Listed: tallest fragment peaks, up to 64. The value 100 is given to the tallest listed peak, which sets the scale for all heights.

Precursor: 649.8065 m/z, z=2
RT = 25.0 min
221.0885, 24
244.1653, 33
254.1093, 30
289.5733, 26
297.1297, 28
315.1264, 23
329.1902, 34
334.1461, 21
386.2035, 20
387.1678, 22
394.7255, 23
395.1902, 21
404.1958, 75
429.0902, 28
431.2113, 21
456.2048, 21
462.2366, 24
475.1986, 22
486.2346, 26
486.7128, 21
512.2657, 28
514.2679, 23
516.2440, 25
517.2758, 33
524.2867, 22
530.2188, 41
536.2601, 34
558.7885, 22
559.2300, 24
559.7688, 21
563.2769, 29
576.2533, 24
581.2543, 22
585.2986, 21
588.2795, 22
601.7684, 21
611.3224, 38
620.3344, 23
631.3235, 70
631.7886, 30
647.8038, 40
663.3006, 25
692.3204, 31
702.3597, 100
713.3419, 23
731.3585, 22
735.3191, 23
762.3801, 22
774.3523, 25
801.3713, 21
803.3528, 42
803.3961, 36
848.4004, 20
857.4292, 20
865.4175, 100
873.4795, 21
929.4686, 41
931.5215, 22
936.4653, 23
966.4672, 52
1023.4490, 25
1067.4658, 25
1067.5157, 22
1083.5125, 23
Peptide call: GSSTTYANIC(+57.02)PK
Confidence in the match: near certain
Modified residues: carbamidomethylation on C10
Chemical formula: C54H87N15O20S
Calculated mass: 1297.5973 Da
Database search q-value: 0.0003
Measured neutral mass: 1297.598 Da
Residues whose order the peaks leave open: G1-S3, P11-K12
Fragment ions:
- y2, 244.17
- b4-H2O, 315.13
- y3-NH3, 387.17
- y3, 404.20
- YANI internal, 462.24
- y4, 517.28
- y5, 631.32
- y6, 702.36
- y7-NH3, 848.40
- y7, 865.42
- y8, 966.47
- y9, 1067.52

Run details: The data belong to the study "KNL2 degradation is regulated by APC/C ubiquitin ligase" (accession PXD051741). The analysed material came from Arabidopsis thaliana. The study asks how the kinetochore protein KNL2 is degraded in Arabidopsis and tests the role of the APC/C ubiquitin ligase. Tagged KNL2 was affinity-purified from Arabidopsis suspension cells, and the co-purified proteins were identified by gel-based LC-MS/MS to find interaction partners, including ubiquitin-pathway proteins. Recorded for this sample: extract: IgG bead affinity purification, in-gel tryptic digest. enzyme=trypsin. The instrument used was maXis.